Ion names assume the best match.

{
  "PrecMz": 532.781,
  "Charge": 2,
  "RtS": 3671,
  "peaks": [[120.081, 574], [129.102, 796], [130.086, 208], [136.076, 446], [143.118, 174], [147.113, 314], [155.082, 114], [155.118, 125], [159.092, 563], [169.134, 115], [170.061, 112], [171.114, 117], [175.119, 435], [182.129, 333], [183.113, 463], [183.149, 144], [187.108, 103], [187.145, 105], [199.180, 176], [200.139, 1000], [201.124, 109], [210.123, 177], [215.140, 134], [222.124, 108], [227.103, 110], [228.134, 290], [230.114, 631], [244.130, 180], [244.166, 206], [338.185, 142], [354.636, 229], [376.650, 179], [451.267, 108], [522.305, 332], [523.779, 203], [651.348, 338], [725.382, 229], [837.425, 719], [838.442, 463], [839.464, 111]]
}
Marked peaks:
  200.139 a2
  837.425 y6
  159.092 imm. W
  136.076 imm. Y
  175.119 y1
  651.348 y5
  522.305 y4
  228.134 b2
  523.779 prec-H2O++
  210.123 b2-H2O
  338.185 y2
  451.267 y3
Best hit: QVWEAIYR (very strong, 99%)
PTMs: none | Theoretical neutral mass: 1063.5451 Da | Intensity explained: 42% | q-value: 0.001 | Observed mass: 1063.547 Da | Order taken from the database: Q1-V2

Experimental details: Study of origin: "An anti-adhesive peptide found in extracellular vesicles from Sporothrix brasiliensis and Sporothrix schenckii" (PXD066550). The sample was taken from Sporothrix sp. Extracellular vesicles were isolated from two sporotrichosis agents, Sporothrix brasiliensis and Sporothrix schenckii, grown on solid medium, and their protein cargo was characterised by label-free proteomics to find shared and species-specific components. Three biological replicates per species were run, mostly in technical duplicate. enzyme=trypsin. Setup: Orbitrap Exploris 480, HCD.